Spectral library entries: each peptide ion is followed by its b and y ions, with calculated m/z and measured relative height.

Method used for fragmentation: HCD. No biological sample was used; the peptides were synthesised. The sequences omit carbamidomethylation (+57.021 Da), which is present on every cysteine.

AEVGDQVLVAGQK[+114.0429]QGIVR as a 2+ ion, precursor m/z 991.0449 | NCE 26
1. m/z:175.119, relInt:120, id:y1+
2. m/z:274.187, relInt:60, id:y2+
3. m/z:444.293, relInt:90, id:y4+
4. m/z:572.352, relInt:100, id:y5+
5. m/z:600.262, relInt:190, id:b6+
6. m/z:699.331, relInt:250, id:b7+
7. m/z:755.447, relInt:80, id:y13++
8. m/z:812.415, relInt:240, id:b8+
9. m/z:814.489, relInt:100, id:y6+
10. m/z:841.471, relInt:150, id:y15++
11. m/z:891.005, relInt:260, id:y16++
12. m/z:911.483, relInt:260, id:b9+
13. m/z:942.548, relInt:100, id:y7+
14. m/z:982.520, relInt:580, id:b10+
15. m/z:999.569, relInt:700, id:y8+
16. m/z:1070.607, relInt:1000, id:y9+
17. m/z:1169.675, relInt:610, id:y10+
18. m/z:1282.759, relInt:710, id:y11+
19. m/z:1381.827, relInt:140, id:y12+

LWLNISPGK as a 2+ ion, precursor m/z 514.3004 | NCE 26
1. m/z:204.134, relInt:10, id:y2+
2. m/z:300.171, relInt:560, id:b2+
3. m/z:301.187, relInt:230, id:y3+
4. m/z:388.219, relInt:150, id:y4+
5. m/z:413.255, relInt:40, id:b3+
6. m/z:457.758, relInt:70, id:y8++
7. m/z:501.303, relInt:60, id:y5+
8. m/z:527.298, relInt:30, id:b4+
9. m/z:615.346, relInt:300, id:y6+
10. m/z:640.382, relInt:20, id:b5+
11. m/z:727.414, relInt:10, id:b6+
12. m/z:728.430, relInt:1000, id:y7+
13. m/z:914.509, relInt:130, id:y8+

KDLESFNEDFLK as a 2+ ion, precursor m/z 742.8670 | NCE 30
1. m/z:147.113, relInt:732, id:y1+
2. m/z:244.129, relInt:403, id:b2+
3. m/z:260.197, relInt:427, id:y2+
4. m/z:357.213, relInt:305, id:b3+
5. m/z:407.265, relInt:463, id:y3+
6. m/z:482.225, relInt:24, id:b8++
7. m/z:486.256, relInt:281, id:b4+
8. m/z:522.292, relInt:244, id:y4+
9. m/z:539.738, relInt:85, id:b9++
10. m/z:573.288, relInt:98, id:b5+
11. m/z:651.335, relInt:98, id:y5+
12. m/z:720.356, relInt:134, id:b6+
13. m/z:765.378, relInt:293, id:y6+
14. m/z:834.399, relInt:85, id:b7+
15. m/z:912.446, relInt:329, id:y7+
16. m/z:963.442, relInt:98, id:b8+
17. m/z:999.478, relInt:1000, id:y8+
18. m/z:1078.469, relInt:659, id:b9+
19. m/z:1128.521, relInt:695, id:y9+
20. m/z:1225.537, relInt:427, id:b10+
21. m/z:1241.605, relInt:659, id:y10+
22. m/z:1338.621, relInt:268, id:b11+
23. m/z:1356.632, relInt:854, id:y11+

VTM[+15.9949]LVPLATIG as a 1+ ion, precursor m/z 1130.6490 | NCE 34
1. m/z:189.123, relInt:100, id:y2+
2. m/z:201.123, relInt:40, id:b2+
3. m/z:348.159, relInt:950, id:b3+
4. m/z:361.208, relInt:50, id:y4+
5. m/z:461.243, relInt:1000, id:b4+
6. m/z:560.311, relInt:160, id:b5+
7. m/z:571.345, relInt:340, id:y6+
8. m/z:657.364, relInt:40, id:b6+
9. m/z:770.448, relInt:20, id:b7+

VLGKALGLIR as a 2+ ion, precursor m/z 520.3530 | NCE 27
1. m/z:175.119, relInt:150, id:y1+
2. m/z:213.160, relInt:310, id:b2+
3. m/z:270.181, relInt:50, id:b3+
4. m/z:288.203, relInt:30, id:y2+
5. m/z:385.766, relInt:130, id:y7++
6. m/z:398.276, relInt:80, id:b4+
7. m/z:401.287, relInt:30, id:y3+
8. m/z:414.277, relInt:1000, id:y8++
9. m/z:458.309, relInt:240, id:y4+
10. m/z:469.313, relInt:130, id:b5+
11. m/z:470.819, relInt:790, id:y9++
12. m/z:571.393, relInt:340, id:y5+
13. m/z:582.397, relInt:100, id:b6+
14. m/z:642.430, relInt:750, id:y6+
15. m/z:752.503, relInt:20, id:b8+
16. m/z:770.525, relInt:80, id:y7+
17. m/z:827.546, relInt:980, id:y8+
18. m/z:865.587, relInt:50, id:b9+
19. m/z:940.630, relInt:40, id:y9+

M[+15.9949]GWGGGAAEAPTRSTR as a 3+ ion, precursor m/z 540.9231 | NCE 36
1. m/z:175.119, relInt:80, id:y1+
2. m/z:205.064, relInt:110, id:b2+
3. m/z:359.204, relInt:20, id:y6++
4. m/z:363.199, relInt:10, id:y3+
5. m/z:391.143, relInt:100, id:b3+
6. m/z:394.722, relInt:240, id:y7++
7. m/z:459.244, relInt:10, id:y8++
8. m/z:494.762, relInt:70, id:y9++
9. m/z:530.281, relInt:40, id:y10++
10. m/z:558.791, relInt:90, id:y11++
11. m/z:587.302, relInt:200, id:y12++
12. m/z:615.813, relInt:1000, id:y13++
13. m/z:708.853, relInt:170, id:y14++
14. m/z:717.400, relInt:30, id:y6+
15. m/z:737.363, relInt:160, id:y15++
16. m/z:788.437, relInt:10, id:y7+

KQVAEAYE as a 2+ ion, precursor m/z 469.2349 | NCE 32
1. m/z:148.060, relInt:1000, id:y1+
2. m/z:257.161, relInt:70, id:b2+
3. m/z:311.124, relInt:404, id:y2+
4. m/z:356.229, relInt:123, id:b3+
5. m/z:427.266, relInt:158, id:b4+
6. m/z:556.309, relInt:316, id:b5+
7. m/z:627.346, relInt:895, id:b6+
8. m/z:790.409, relInt:175, id:b7+